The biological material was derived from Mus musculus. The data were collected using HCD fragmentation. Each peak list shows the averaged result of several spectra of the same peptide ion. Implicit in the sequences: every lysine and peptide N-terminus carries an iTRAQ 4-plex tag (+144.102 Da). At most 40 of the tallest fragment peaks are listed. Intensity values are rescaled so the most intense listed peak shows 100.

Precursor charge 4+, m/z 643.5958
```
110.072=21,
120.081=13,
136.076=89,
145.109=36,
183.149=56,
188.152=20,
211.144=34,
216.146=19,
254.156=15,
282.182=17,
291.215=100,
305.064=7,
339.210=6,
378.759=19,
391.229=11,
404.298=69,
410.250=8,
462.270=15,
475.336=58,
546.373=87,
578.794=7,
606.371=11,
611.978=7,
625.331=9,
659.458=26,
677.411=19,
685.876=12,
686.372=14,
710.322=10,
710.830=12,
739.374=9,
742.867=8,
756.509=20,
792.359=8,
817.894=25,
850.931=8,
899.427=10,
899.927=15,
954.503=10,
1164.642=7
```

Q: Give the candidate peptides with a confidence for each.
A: APPPVAYNPIHS[Phospho]PSYPLAAIK
Posterior probability: 90%
Alternative assignments: APPPVAYNPIHSPS[Phospho]YPLAAIK (5%)
Same sequence; the site is what is uncertain.

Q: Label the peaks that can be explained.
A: y1 291.215, y2 404.298, y3 475.336, y4 546.373, y5 659.458, y6 756.509, y6 2+ 378.759, b1 216.146, b3 410.250, b5 606.371, b6 677.411, b12-H3PO4 2+ 685.876, b14-H2O 2+ 817.894, b15-H2O 2+ 899.427, b15-NH3 2+ 899.927, a1 188.152, internal-PI-CO 183.149, internal-PI 211.144, internal-PLA 282.182, internal-HS[Phospho] 305.064, internal-PPPV 391.229, internal-PPPVA 462.270, internal-PPPVAY 625.331, Imm-H 110.072, Imm-Y 136.076, intact tag 145.109, b12-H3PO4 2+ M+1 686.372